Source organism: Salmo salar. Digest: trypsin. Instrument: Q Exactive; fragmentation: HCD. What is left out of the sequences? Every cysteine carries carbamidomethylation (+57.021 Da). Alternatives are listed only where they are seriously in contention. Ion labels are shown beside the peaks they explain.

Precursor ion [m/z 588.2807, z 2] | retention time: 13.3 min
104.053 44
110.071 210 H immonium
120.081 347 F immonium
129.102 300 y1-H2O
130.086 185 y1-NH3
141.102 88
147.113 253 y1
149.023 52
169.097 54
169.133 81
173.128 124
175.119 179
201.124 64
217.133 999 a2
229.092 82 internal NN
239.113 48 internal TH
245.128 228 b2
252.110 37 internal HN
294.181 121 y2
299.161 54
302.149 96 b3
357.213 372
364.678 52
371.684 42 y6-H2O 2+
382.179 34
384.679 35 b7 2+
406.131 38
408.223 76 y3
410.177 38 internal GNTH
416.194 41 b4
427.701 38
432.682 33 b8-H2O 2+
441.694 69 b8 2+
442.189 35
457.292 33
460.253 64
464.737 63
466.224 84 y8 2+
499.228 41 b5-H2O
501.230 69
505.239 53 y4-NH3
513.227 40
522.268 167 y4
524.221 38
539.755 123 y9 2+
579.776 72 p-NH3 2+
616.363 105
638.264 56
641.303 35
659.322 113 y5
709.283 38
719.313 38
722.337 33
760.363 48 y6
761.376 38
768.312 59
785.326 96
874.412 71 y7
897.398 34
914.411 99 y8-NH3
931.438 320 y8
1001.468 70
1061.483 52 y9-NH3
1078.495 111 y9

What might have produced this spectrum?
  PFGNTHNNFK (99%)